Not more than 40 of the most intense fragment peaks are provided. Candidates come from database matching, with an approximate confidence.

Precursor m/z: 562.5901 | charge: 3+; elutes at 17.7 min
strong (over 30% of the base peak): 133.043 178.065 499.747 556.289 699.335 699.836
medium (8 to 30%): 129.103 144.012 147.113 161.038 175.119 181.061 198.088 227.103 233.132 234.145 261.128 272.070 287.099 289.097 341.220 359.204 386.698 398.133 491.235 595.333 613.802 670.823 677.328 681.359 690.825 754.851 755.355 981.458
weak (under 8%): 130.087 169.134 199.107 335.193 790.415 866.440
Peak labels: {"y1": 175.119, "y3": 359.204, "y6++": 386.698, "y8++": 499.747, "y9++": 556.289, "y10++": 613.802, "y11++": 670.823, "y12++": 699.335, "b2": 289.097, "y5-NH3": 595.333, "y8-NH3": 981.458, "y8-NH3++": 491.235, "y12-NH3++": 690.825, "y13-NH3++": 754.851, "b2-NH3": 272.070, "a1": 133.043, "internal-PE-CO": 199.107, "internal-PE": 227.103, "internal-GND": 287.099, "y12++ iso1": 699.836, "y13-NH3++ iso1": 755.355}
First choice: C[Carbamidomethyl]QGNDLPEC[Carbamidomethyl]PRPSR 99%
Modifications: carbamidomethylation on C1 and carbamidomethylation on C9 | Chemical formula: C66H108N24O24S2 | Matched intensity: 70% | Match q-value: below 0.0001 | Observed mass: 1684.748 Da | Order taken from the database: C1-Q2, P7-E8, C9-R11, P12-S13

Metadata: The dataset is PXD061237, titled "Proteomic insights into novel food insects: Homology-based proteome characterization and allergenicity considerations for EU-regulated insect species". Recorded for this sample: material: dried whole insect powder. The protein sample was treated with trypsin for digestion. The spectra were recorded on Q Exactive HF.